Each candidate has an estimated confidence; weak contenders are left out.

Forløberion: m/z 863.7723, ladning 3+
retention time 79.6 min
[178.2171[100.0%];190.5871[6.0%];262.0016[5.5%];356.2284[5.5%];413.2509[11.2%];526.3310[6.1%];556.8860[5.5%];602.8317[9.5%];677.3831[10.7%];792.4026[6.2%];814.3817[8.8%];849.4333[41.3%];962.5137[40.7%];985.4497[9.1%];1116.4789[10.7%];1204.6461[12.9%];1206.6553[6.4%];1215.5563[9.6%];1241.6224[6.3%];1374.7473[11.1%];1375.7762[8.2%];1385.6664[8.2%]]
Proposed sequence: APGMNSLEQGMVGLK(gg)IGDVSSSAVK (confidence 90%)
Modifications: a diglycine remnant of ubiquitin on K15
Molecular formula: C108H185N31O38S2
Share of listed intensity explained: 57%
Backbone bonds with an ion: 8 of 24
From protein: YTH domain-containing family protein 1 (YTHDF1, Q9BYJ9)
Peak labels: 677.3831 [y7], 792.4026 [y8], 849.4333 [y9], 962.5137 [y10], 1204.6461 [y11], 602.8317 [y11++], 1374.7473 [y13], 985.4497 [b10], 1116.4789 [b11], 1215.5563 [b12], 1385.6664 [b14], 356.2284 [int. LK(gg)], 413.2509 [int. GLK(gg)], 526.3310 [int. GLK(gg)I]

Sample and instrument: The sample was obtained from Homo sapiens. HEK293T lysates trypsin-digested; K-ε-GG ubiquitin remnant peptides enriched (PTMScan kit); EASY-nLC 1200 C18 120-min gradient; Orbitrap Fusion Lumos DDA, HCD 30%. The sample: strain: HEK293T; material: cells; genotype: mysterin ATPase mutant (K2426A/K2775A) overexpression; extract: K-ε-GG ubiquitin remnant peptide enrichment. The digesting enzyme was trypsin. Acquired on Orbitrap Fusion Lumos with HCD.